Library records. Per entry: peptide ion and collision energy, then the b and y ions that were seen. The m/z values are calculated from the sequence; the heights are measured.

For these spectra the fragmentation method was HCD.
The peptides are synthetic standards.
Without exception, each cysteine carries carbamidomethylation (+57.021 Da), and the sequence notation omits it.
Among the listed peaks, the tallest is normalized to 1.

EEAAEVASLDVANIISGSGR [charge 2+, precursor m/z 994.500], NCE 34
175.119 ... 0.14 <y(1)>
232.140 ... 0.04 <y(2)>
259.092 ... 0.20 <b(2)>
330.130 ... 0.25 <b(3)>
376.194 ... 0.10 <y(4)>
401.167 ... 0.18 <b(4)>
463.226 ... 0.27 <y(5)>
530.209 ... 0.12 <b(5)>
576.310 ... 0.17 <y(6)>
629.278 ... 0.08 <b(6)>
689.394 ... 0.05 <y(7)>
700.315 ... 0.03 <b(7)>
803.437 ... 0.20 <y(8)>
874.474 ... 0.38 <y(9)>
973.543 ... 0.34 <y(10)>
1088.569 ... 0.65 <y(11)>
1201.654 ... 0.31 <y(12)>
1288.686 ... 0.73 <y(13)>
1359.723 ... 1.00 <y(14)>
1458.791 ... 0.37 <y(15)>
1587.834 ... 0.14 <y(16)>
1658.871 ... 0.04 <y(17)>

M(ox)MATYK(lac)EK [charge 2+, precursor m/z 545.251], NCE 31
147.113 ... 0.90 <y(1)>
276.155 ... 0.17 <y(2)>
279.083 ... 0.40 <b(2)>
320.171 ... 0.03 <y(4)^2+>
350.120 ... 0.31 <b(3)>
406.213 ... 0.02 <y(6)^2+>
451.168 ... 0.01 <b(4)>
471.734 ... 0.02 <y(7)^2+>
472.199 ... 0.01 <b(7)^2+>
476.271 ... 0.32 <y(3)>
639.335 ... 0.23 <y(4)>
740.383 ... 0.49 <y(5)>
811.420 ... 1.00 <y(6)>
814.347 ... 0.03 <b(6)>
942.460 ... 0.27 <y(7)>

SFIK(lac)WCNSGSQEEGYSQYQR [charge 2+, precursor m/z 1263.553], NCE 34
175.119 ... 0.96 <y(1)>
235.108 ... 1.00 <b(2)>
303.178 ... 0.33 <y(2)>
466.241 ... 0.32 <y(3)>
548.308 ... 0.59 <b(4)>
681.331 ... 0.75 <y(5)>
901.416 ... 0.49 <y(7)>
1030.459 ... 0.58 <y(8)>
1431.614 ... 0.47 <y(12)>
1518.646 ... 0.39 <y(13)>

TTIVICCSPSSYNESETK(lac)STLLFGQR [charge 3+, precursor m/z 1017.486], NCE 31
175.119 ... 0.58 <y(1)>
203.103 ... 0.14 <b(2)>
303.178 ... 0.17 <y(2)>
316.187 ... 0.72 <b(3)>
360.199 ... 0.95 <y(3)>
415.255 ... 0.74 <b(4)>
507.267 ... 1.00 <y(4)>
528.339 ... 0.12 <b(5)>
561.319 ... 0.07 <y(9)^2+>
611.843 ... 0.03 <y(10)^2+>
620.352 ... 0.76 <y(5)>
676.364 ... 0.03 <y(11)^2+>
688.370 ... 0.01 <b(6)>
733.436 ... 0.29 <y(6)>
784.402 ... 0.01 <y(13)^2+>
834.483 ... 0.41 <y(7)>
921.515 ... 0.90 <y(8)>
935.432 ... 0.04 <b(8)>
1009.987 ... 0.12 <y(17)^2+>
1058.513 ... 0.06 <y(18)^2+>
1102.029 ... 0.01 <y(19)^2+>
1121.631 ... 0.28 <y(9)>
1159.512 ... 0.04 <b(20)^2+>
1182.045 ... 0.02 <y(20)^2+>
1222.679 ... 0.29 <y(10)>
1272.596 ... 0.06 <b(22)^2+>
1318.602 ... 0.09 <y(22)^2+>
1351.722 ... 0.11 <y(11)>
1424.678 ... 0.05 <y(24)^2+>
1438.670 ... 0.01 <b(25)^2+>
1438.754 ... 0.10 <y(12)>
1483.656 ... 0.07 <b(13)>
1567.796 ... 0.10 <y(13)>
1612.698 ... 0.01 <b(14)>
1681.839 ... 0.03 <y(14)>
1844.902 ... 0.01 <y(15)>
1931.935 ... 0.01 <y(16)>

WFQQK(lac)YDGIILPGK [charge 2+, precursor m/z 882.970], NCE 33
147.113 ... 0.08 <y(1)>
204.134 ... 0.17 <y(2)>
301.187 ... 1.00 <y(3)>
334.155 ... 0.08 <b(2)>
414.271 ... 0.21 <y(4)>
462.214 ... 0.07 <b(3)>
527.355 ... 0.06 <y(5)>
588.337 ... 0.01 <y(10)^2+>
590.272 ... 0.03 <b(4)>
640.439 ... 0.01 <y(6)>
697.461 ... 0.05 <y(7)>
716.396 ... 0.01 <y(12)^2+>
790.388 ... 0.04 <b(5)>
812.488 ... 0.04 <y(8)>
953.452 ... 0.01 <b(6)>
975.551 ... 0.09 <y(9)>
1068.479 ... 0.01 <b(7)>
1125.500 ... 0.03 <b(8)>
1175.667 ... 0.07 <y(10)>
1238.584 ... 0.03 <b(9)>
1303.726 ... 0.03 <y(11)>
1351.668 ... 0.01 <b(10)>
1431.784 ... 0.03 <y(12)>
1464.752 ... 0.01 <b(11)>
1578.853 ... 0.01 <y(13)>

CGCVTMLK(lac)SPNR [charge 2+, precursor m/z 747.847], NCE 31
175.119 ... 1.00 <y(1)>
218.059 ... 0.01 <b(2)>
386.215 ... 0.26 <y(3)>
473.247 ... 0.48 <y(4)>
555.243 ... 0.03 <b(9)^2+>
667.831 ... 0.04 <y(11)^2+>
673.363 ... 0.25 <y(5)>
786.447 ... 0.26 <y(6)>
917.487 ... 0.38 <y(7)>
1018.535 ... 0.59 <y(8)>
1117.603 ... 0.20 <y(9)>
1334.656 ... 0.09 <y(11)>

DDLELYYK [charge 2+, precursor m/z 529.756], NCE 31
147.113 ... 1.00 <y(1)>
231.061 ... 0.71 <b(2)>
310.176 ... 0.91 <y(2)>
344.145 ... 0.34 <b(3)>
472.242 ... 0.01 <y(7)^2+>
473.188 ... 0.06 <b(4)>
473.239 ... 0.62 <y(3)>
586.272 ... 0.04 <b(5)>
586.324 ... 0.76 <y(4)>
715.366 ... 0.81 <y(5)>
828.450 ... 0.77 <y(6)>
943.477 ... 0.09 <y(7)>

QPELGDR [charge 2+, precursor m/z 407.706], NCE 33
175.119 ... 0.67 <y(1)>
290.146 ... 0.04 <y(2)>
347.167 ... 0.69 <y(3)>
460.251 ... 1.00 <y(4)>